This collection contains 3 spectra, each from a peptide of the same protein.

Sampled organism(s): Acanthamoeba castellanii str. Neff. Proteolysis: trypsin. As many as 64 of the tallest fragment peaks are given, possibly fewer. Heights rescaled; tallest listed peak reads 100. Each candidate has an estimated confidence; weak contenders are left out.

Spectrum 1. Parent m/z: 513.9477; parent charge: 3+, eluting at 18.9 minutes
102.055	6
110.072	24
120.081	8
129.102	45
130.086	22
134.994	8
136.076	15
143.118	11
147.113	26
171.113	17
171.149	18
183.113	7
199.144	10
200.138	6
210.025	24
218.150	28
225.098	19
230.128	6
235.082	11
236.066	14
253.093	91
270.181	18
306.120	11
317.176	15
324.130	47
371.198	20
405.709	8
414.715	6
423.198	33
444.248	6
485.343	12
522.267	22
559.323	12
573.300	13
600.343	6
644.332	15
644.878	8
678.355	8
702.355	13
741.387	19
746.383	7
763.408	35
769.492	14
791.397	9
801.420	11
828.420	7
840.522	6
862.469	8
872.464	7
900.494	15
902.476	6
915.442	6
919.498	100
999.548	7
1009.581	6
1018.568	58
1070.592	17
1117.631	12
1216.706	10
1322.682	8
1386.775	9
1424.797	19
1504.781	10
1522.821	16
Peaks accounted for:
- 147.113: y1 +K
- 218.150: y2 +A
- 444.248: y4 +PE
- 600.343: y5 +R
- 763.408: y6 +Y
- 862.469: y7 +V
- 919.498: y8 +G
- 1018.568: y9 +V
- 1117.631: y10 +V
- 559.323: y10 2+
- 1216.706: y11 +V
- 1424.797: y13 +HA
- 253.093: b2 +DH
- 324.130: b3 +A
- 423.198: b4 +V
- 522.267: b5 +V
- 678.355: b7 +VG
- 1322.682: b12
- 129.102: y1-H2O
- 130.086: y1-NH3
- 200.138: y2-H2O
- 746.383: y6-NH3
- 902.476: y8-NH3
- 235.082: b2-H2O
- 306.120: b3-H2O
- 225.098: a2
- 143.118: int AV-CO
- 171.113: int AV
- 171.149: int VV-CO
- 199.144: int VV
- 270.181: int AVV
- 102.055: immonium E
- 110.072: immonium H
- 136.076: immonium Y
Interpretation: DHAVVVGVYRPEAK
Match confidence: 99%

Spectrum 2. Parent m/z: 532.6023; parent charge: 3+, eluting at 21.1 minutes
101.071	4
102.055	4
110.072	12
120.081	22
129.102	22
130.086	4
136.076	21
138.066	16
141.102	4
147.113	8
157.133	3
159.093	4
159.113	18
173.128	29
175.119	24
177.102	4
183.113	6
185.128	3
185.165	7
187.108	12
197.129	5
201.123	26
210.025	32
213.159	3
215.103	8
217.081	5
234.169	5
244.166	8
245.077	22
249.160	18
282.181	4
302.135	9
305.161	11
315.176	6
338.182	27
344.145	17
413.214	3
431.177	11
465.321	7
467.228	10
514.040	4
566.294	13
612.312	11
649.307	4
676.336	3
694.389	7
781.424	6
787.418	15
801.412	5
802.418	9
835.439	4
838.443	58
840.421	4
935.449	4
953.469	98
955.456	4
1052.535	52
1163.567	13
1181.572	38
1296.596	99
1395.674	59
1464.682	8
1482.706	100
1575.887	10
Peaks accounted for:
- 175.119: y1 +R
- 338.182: y2 +Y
- 467.228: y3 +E
- 566.294: y4 +V
- 694.389: y5 +K
- 781.424: y6 +S
- 838.443: y7 +G
- 953.469: y8 +D
- 1052.535: y9 +V
- 1181.572: y10 +E
- 1296.596: y11 +D
- 1395.674: y12 +V
- 1482.706: y13 +S
- 201.123: b2 +IS
- 1163.567: y10-H2O
- 183.113: b2-H2O
- 282.181: b3-H2O
- 173.128: a2
- 159.113: int SV-CO
- 187.108: int SV
- 215.103: int VD
- 217.081: int DE-CO
- 245.077: int DE
- 302.135: int SVD
- 344.145: int VDE
- 431.177: int SVDE
- 102.055: immonium E
- 136.076: immonium Y
Interpretation: ISVDEVDGSKVEYR
Match confidence: 99%

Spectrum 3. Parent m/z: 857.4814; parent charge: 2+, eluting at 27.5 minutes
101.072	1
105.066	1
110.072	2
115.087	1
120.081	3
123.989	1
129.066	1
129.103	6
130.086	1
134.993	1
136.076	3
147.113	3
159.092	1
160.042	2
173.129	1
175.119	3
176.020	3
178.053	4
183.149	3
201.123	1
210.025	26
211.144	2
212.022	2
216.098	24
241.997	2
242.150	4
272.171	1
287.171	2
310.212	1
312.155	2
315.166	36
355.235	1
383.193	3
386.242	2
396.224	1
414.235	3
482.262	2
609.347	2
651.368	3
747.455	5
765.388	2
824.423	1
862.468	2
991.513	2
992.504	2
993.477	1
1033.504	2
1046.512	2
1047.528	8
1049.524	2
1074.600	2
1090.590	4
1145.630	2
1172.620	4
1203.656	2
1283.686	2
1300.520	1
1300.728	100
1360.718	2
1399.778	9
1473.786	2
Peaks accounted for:
- 147.113: y1 +K
- 747.455: y6
- 991.513: y8 +ED
- 1090.590: y9 +V
- 1300.728: y11 +PI
- 216.098: b2 +TN
- 315.166: b3 +V
- 414.235: b4 +V
- 129.103: y1-H2O
- 130.086: y1-NH3
- 396.224: b4-H2O
- 287.171: a3
- 386.242: a4
- 183.149: int PI-CO
- 211.144: int PI
- 310.212: int VPI
- 136.076: immonium Y
Interpretation: TNVVPIVEDARYPLK
Match confidence: 99%

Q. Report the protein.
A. rRNA 2'-O-methyltransferase fibrillarin (ACA1_025690, L8GIQ2).

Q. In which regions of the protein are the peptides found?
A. ISVDEVDGSKVEYR (110-123), TNVVPIVEDARYPLK (196-210), DHAVVVGVYRPEAK (293-306).

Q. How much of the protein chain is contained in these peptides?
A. 43 of 307 residues (14%).